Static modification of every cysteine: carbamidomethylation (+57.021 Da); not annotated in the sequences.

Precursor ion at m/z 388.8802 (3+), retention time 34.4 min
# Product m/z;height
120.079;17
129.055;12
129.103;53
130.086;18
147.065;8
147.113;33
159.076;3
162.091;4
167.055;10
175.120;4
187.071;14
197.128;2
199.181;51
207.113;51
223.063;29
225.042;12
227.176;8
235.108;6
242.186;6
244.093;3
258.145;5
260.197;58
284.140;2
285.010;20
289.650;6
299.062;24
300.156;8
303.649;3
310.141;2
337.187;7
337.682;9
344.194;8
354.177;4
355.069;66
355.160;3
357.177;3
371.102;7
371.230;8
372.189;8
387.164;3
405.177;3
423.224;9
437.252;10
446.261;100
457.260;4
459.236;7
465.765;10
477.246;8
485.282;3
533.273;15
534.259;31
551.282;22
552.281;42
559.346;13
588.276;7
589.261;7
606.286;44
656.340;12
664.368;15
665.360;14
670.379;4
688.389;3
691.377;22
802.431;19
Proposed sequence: SFKNELGELK
Match confidence: 99%
Modified residues: none | Calculated mass: 1163.6186 Da | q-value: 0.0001 | Source protein: Calcium-dependent protein kinase 1 (CDPK1, P62344) | Location: 406-415 | Order taken from the database: S1-F2, G7-E8
Marked peaks: 120.079 is imm(F), 129.103 is y_1-18, 130.086 is y_1-17, 147.113 is y_1, 159.076 is internal GE-28, 187.071 is internal GE, 207.113 is a_2, 235.108 is b_2, 242.186 is y_2-18, 244.093 is internal NE, 260.197 is y_2, 300.156 is internal ELG, 303.649 is b_5(2+), 354.177 is internal KNE-18, 357.177 is internal NEL, 371.230 is y_3-18, 372.189 is internal KNE, 446.261 is y_4, 459.236 is b_4-18, 465.765 is y_8(2+), 477.246 is b_4, 559.346 is y_5, 588.276 is b_5-18, 589.261 is b_5-17, 606.286 is b_5, 670.379 is y_6-18, 688.389 is y_6, 802.431 is y_7

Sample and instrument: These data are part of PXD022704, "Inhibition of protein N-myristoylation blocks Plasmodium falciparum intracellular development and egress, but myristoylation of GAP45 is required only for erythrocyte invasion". Sampled organism(s): Plasmodium falciparum 3D7. The study tests how inhibiting N-myristoyltransferase with IMP-1002 during schizogony affects protein myristoylation in synchronized blood-stage Plasmodium falciparum. Parasites were metabolically labelled with the myristic acid analogue YnMyr for 11 hours (34 to 45 hours post-invasion) in the presence of IMP-1002 or DMSO. Labelled proteins were click-tagged, enriched on neutravidin and quantified label-free, with 3 biological replicates each injected 3 times. Experimental condition: strain: 3D7; material: schizont-stage parasites (saponin-lysed infected erythrocytes); treatment: vehicle (DMSO); time: 11 hours labelling, 34 to 45 hours post-invasion; medium: RPMI 1640 with Albumax II; extract: YnMyr-labelled proteins, neutravidin enriched. Proteins were cut into peptides with trypsin. Instrument used: Q Exactive.